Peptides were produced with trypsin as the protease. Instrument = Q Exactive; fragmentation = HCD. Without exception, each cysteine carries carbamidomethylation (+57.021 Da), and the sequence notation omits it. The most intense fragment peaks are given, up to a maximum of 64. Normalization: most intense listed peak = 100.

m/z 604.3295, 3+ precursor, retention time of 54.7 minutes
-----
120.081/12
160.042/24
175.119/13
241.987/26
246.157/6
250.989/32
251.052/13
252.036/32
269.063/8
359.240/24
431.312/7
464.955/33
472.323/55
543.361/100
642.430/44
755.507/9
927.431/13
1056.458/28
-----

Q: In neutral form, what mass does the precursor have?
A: It is 1809.967 Da, since (m/z − 1.00728) × 3 gives that value.

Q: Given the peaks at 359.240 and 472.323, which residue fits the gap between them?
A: Observed 113.083, residue mass 113.084, matched to leucine or isoleucine (L/I).

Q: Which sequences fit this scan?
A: LPIVNDCDELVAIIAR
Confidence in the match: confident, 99%

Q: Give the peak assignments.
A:
543.36 → y5
472.32 → y4
642.43 → y6
1056.46 → b9
359.24 → y3
175.12 → y1
927.43 → b8
755.51 → y7
246.16 → y2